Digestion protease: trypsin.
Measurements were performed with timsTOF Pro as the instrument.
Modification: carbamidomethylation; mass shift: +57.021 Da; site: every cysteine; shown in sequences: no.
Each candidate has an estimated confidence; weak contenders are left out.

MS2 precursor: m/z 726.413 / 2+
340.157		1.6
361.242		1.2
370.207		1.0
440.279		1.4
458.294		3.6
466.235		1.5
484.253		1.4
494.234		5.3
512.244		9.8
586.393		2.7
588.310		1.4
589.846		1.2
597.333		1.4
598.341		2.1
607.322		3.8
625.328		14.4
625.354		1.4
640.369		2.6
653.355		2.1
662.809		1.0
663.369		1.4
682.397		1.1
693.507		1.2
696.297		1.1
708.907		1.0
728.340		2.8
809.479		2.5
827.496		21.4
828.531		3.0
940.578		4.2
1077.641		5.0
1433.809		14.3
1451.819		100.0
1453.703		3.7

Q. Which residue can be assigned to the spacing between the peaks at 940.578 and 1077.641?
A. Observed difference: 137.063. Matching residue: histidine (H). Residue mass: 137.059.

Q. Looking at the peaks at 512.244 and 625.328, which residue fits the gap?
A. For a gap of 113.084, the match is leucine or isoleucine (L/I), with residue mass 113.084.

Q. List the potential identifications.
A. TATTHLPGSKPTLK (0.99)

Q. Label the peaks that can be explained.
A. y3 361.242 | internal PGSK 370.207 | y4 458.294 | a5 484.253 | b5-H2O 494.234 | b5 512.244 | y5 586.393 | b12-NH3++ 588.310 | y11++ 589.846 | a6 597.333 | b6-H2O 607.322 | b6 625.328 | y12++ 640.369 | b13++ 653.355 | y8-H2O 809.479 | y8 827.496 | y9 940.578 | y10 1077.641 | precursor 1451.819

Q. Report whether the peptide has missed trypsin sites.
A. No missed sites.

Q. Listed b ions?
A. b5, b6 and b13.

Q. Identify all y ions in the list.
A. y3, y4, y5, y8, y9, y10, y11 and y12.

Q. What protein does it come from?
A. Vitellogenin 3, phosvitinless isoform X1 (vtg3, A0A1S3T3I9, Salmo salar), residues 1169 to 1182; number of other genes with the same peptide: 1.